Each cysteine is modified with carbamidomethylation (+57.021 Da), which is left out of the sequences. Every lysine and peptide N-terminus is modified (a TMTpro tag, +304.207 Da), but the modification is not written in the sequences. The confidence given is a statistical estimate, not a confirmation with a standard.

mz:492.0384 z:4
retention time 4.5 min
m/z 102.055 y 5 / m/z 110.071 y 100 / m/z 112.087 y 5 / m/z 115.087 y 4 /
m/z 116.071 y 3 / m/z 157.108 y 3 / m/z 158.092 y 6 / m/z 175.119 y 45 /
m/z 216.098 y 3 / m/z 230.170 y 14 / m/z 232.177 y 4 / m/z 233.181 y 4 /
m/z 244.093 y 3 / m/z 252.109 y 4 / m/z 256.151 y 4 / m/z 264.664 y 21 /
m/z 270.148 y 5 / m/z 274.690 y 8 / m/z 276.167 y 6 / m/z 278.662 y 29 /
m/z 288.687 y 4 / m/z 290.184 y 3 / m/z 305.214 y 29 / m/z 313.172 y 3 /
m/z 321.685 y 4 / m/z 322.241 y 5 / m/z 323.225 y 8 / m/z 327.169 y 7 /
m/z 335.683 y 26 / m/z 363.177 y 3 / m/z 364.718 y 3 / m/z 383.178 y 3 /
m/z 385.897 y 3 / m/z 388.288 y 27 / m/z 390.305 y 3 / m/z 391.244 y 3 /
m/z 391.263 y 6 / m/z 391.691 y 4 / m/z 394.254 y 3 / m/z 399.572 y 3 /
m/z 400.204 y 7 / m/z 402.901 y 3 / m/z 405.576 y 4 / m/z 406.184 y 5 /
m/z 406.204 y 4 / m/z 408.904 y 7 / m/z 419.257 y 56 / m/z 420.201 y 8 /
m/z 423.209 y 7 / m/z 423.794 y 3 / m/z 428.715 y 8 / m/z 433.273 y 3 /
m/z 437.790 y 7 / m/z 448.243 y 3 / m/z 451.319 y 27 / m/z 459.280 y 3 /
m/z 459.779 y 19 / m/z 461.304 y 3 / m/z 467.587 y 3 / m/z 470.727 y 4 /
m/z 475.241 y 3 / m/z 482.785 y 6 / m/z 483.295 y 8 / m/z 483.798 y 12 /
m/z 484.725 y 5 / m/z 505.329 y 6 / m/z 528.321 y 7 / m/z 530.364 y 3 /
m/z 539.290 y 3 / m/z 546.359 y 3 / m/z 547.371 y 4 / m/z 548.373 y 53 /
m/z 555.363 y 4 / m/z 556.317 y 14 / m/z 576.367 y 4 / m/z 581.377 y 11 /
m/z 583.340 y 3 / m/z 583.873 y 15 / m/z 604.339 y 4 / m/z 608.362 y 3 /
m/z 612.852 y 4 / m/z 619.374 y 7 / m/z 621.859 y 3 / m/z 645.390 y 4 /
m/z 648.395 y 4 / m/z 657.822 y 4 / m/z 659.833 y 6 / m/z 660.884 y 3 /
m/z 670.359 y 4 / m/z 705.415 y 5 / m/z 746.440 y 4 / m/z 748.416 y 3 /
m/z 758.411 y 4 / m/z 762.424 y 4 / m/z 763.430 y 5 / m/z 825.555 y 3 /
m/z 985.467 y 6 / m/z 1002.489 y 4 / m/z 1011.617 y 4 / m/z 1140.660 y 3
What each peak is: y1 = 451.319 | y2 = 548.373 | y2^2 = 274.690 | y4^2 = 555.363 | y5^2 = 583.873 | y6^2 = 648.395 | y7^2 = 705.415 | b1 = 419.257 | b2 = 556.317 | b2^2 = 278.662 | b3 = 670.359 | b3^2 = 335.683 | b4^2 = 400.204 | b5^2 = 428.715 | b6 = 985.467 | y2-H2O = 530.364 | y4-H2O^2 = 546.359 | b2-NH3 = 539.290 | b2-NH3^2 = 270.148 | b3-NH3^2 = 327.169 | b4-NH3^2 = 391.691 | b5-NH3^2 = 420.201 | b6-NH3^2 = 484.725 | a1 = 391.263 | a2 = 528.321 | internal-NE-CO = 216.098 | internal-NE = 244.093 | internal-HN = 252.109 | internal-GEK = 619.374 | internal-EGEK = 748.416 | imm E = 102.055 | imm H = 110.071 | cleaved tag = 305.214
Call: NHNEGEKPK (99%)
Mods: only the fixed ones
Calculated monoisotopic mass: 1964.1261 Da
Error: -0.8 ppm
Intensity explained: 54%
Cleavages seen: 8 of 8
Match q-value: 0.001
Protein match: Probable JmjC domain-containing histone demethylation protein 2C (Jmjd1c, Q69ZK6)
Residues: 261-269
Protein's organism: Mus musculus
Measured neutral mass: 1964.124 Da
Order taken from the database: none

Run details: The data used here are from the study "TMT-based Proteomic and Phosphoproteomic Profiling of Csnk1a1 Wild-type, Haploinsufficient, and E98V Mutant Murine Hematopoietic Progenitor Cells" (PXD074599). Organism(s): Mus musculus. The sample: material: hematopoietic progenitor cells; extract: total proteome; mixed genotypes: Csnk1a1 wild type, heterozygous floxed, haploinsufficient, E98V mutant; fraction: 28. enzyme=trypsin. Setup: Orbitrap Exploris 480, HCD.